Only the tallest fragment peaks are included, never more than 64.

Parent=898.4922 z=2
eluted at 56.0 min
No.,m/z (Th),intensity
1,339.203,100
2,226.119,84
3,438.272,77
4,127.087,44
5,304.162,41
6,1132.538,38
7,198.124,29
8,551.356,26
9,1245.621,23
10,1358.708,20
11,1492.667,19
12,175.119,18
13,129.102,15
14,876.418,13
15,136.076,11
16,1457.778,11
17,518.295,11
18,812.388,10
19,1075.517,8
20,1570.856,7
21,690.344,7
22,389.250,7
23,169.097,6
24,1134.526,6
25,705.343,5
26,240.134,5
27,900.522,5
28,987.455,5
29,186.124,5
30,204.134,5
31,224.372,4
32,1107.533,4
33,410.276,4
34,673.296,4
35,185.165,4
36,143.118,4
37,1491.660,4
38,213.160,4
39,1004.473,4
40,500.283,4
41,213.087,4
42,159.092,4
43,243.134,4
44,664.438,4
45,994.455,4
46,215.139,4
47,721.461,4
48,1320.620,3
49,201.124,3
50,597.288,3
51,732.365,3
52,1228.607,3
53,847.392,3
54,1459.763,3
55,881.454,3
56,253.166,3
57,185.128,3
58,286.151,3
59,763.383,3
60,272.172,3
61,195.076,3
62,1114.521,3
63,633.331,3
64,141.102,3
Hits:
#1 (cam)-PALVLLGAQWGDEGKGK | fair
Precursor neutral mass: 1794.970 Da
Fragment ions:
127.087,a1
129.102,y1-H2O
159.092,imm W
185.128,int(AL)
185.165,int(LV-CO)
186.124,y2-H2O
198.124,a2
204.134,y2
213.160,int(LV)
226.119,b2
339.203,b3
389.250,y4
410.276,a4
438.272,b4
500.283,y5-H2O
518.295,y5
551.356,b5
664.438,b6
690.344,y7
721.461,b7
876.418,y8
987.455,y9-NH3
1004.473,y9
1075.517,y10
1114.521,y11-H2O
1132.538,y11
1228.607,y12-NH3
1245.621,y12
1358.708,y13
1457.778,y14
1570.856,y15

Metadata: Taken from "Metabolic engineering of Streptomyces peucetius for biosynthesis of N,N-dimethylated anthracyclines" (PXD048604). Biological source: Streptomyces peucetius subsp. caesius. Digestion enzyme: trypsin. These are HCD spectra acquired on Q Exactive HF.